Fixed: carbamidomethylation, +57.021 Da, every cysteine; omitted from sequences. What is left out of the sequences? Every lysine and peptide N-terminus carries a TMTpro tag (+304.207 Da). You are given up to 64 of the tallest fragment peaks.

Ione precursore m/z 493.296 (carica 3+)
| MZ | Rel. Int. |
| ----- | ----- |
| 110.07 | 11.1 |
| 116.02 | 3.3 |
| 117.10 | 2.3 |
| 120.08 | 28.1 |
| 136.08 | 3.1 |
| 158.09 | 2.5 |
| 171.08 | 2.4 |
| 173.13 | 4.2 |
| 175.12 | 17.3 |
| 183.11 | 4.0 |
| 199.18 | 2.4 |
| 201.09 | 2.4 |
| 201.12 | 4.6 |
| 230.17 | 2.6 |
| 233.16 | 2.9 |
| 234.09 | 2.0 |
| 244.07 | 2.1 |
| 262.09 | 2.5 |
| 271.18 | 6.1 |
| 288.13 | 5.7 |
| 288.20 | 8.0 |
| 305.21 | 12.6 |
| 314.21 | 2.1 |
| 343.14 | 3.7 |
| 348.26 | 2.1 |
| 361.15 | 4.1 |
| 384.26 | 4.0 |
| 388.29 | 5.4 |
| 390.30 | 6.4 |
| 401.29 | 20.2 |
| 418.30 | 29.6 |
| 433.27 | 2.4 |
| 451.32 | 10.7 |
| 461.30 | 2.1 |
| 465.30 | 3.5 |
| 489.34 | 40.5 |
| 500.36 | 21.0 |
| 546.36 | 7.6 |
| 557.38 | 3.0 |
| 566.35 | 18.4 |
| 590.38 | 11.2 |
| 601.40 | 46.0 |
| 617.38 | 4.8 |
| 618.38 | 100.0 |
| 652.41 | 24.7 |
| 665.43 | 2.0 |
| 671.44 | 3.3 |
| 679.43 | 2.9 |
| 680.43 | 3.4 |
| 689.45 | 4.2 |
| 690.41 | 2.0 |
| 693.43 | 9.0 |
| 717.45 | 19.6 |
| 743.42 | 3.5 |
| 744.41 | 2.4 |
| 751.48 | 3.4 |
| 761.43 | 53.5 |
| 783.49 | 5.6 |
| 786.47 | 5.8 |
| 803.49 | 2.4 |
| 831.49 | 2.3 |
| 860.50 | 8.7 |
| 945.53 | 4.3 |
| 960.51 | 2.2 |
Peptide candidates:
- LAEVCTVLLR (prob. 99%)
Theoretical neutral mass: 1476.8659 Da | Explained intensity: 70% | Observed mass: 1476.866 Da
Ions assigned: y1 175.12, y2 288.20, y3 401.29, y4 500.36, y5 601.40, y6 761.43, y7 860.50, b1 418.30, b2 489.34, b3 618.38, b4 717.45, y1-NH3 158.09, y2-NH3 271.18, y3-NH3 384.26, y6-H2O 743.42, y6-NH3 744.41, b6-H2O 960.51, a1 390.30, a3 590.38, a4 689.45, int TV-CO 173.13, int TV-H2O 183.11, int AE 201.09, int TV 201.12, int CT-CO 234.09, int CT-H2O 244.07, int CT 262.09, int TVL 314.21, int VCT-H2O 343.14, int VCT 361.15, whole tag 305.21

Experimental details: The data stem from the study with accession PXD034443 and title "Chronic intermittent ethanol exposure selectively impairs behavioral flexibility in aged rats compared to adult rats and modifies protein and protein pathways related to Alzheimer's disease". The sample derives from Rattus norvegicus. The sample: material: hippocampus; time: aged (70 weeks old at start); tmt mix: ethanol gavage and water gavage rats; fraction: 11. The protease here was trypsin. Measurements were performed with Q Exactive HF as the instrument.